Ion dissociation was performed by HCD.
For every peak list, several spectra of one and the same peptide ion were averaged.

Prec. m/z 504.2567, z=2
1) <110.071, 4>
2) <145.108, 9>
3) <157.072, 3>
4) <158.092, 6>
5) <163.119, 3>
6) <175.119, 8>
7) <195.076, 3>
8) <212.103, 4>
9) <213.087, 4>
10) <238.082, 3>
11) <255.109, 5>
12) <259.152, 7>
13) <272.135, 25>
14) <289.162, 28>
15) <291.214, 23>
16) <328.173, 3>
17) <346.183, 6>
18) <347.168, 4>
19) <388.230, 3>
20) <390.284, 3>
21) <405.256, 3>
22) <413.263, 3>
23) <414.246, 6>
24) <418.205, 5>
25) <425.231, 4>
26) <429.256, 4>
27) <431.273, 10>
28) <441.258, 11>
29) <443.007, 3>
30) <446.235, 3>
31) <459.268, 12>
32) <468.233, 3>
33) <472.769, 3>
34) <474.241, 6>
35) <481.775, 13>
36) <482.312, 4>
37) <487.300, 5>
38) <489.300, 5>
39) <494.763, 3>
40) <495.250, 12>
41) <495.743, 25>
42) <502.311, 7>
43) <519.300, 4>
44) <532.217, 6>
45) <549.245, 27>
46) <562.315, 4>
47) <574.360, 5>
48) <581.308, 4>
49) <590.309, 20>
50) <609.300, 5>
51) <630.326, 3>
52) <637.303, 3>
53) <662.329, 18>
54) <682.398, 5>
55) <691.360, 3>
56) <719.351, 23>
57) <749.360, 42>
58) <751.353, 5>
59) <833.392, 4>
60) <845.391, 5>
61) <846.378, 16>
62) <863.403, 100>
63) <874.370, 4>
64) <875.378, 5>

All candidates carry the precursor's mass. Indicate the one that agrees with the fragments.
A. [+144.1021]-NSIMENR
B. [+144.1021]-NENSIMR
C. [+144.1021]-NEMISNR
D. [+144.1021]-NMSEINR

Candidate A, [+144.1021]-NSIMENR.

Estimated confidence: near certain
Fragment assignments: y1 175.119 | y2 289.162 | y3 418.205 | y4 549.245 | y5 662.329 | y6 749.360 | b1 259.152 | b2 346.183 | b3 459.268 | b4 590.309 | b5 719.351 | b6 833.392 | y1-NH3 158.092 | y2-NH3 272.135 | y4-NH3 532.217 | b2-H2O 328.173 | b3-H2O 441.258 | a3 431.273 | a4 562.315 | a5 691.360 | prec-H2O^2 495.250 | prec-NH3^2 495.743 | whole tag 145.108